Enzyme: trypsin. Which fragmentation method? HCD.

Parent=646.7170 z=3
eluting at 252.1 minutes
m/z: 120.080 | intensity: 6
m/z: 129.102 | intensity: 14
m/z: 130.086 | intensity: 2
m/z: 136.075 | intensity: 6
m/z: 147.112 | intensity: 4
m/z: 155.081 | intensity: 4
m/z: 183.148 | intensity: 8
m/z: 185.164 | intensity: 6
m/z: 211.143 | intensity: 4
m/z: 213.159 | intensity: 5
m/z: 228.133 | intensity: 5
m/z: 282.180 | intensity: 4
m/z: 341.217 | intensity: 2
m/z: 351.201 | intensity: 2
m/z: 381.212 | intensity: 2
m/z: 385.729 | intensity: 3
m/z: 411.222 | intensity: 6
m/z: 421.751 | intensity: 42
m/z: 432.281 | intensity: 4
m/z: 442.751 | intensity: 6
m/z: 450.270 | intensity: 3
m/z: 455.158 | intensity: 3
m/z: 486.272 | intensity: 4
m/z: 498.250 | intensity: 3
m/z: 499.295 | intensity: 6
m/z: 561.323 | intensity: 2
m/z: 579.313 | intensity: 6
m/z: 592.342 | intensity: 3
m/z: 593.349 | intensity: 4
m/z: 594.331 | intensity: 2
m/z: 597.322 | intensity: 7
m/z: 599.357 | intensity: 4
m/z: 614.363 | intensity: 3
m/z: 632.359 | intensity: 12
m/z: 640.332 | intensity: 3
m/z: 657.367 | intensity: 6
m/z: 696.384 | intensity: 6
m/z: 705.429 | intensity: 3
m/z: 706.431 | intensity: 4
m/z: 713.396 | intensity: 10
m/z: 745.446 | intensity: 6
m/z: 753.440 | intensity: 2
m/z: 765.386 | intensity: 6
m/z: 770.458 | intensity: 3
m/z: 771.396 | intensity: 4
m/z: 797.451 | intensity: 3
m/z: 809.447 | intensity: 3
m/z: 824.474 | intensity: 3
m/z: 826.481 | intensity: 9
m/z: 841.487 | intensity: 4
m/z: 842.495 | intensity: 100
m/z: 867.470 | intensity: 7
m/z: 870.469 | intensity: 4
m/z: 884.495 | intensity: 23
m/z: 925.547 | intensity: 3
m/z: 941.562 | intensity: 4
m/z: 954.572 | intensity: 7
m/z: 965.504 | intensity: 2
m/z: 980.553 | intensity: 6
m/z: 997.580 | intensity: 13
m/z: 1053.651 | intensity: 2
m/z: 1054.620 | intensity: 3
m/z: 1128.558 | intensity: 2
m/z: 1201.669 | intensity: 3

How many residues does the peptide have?
Residue count: 18.

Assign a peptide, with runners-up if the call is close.
[Carbamyl]-KPFGAILNLVPLAESVVK, 99%

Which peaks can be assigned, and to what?
147.112 y1
432.281 y4
561.323 y5
632.359 y6
745.446 y7
842.495 y8
421.751 y8²⁺
941.562 y9
657.367 b6
770.458 b7
385.729 b7²⁺
884.495 b8
442.751 b8²⁺
997.580 b9
499.295 b9²⁺
797.451 b15²⁺
129.102 y1-H2O
130.086 y1-NH3
867.470 b8-NH3
980.553 b9-NH3
183.148 int PL-CO
185.164 int LV-CO
211.143 int PL
213.159 int LV
228.133 int LN
282.180 int PLA
341.217 int ILN
411.222 int PLAE
486.272 int PFGAI
498.250 int PLAES
597.322 int PLAESV
599.357 int PFGAIL
120.080 imm. F

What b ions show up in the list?
b6, b7, b8, b9 and b15.

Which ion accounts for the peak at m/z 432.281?
At m/z 432.281 the ion is y4, which denotes the last 4 residues (SVVK), charge 1+.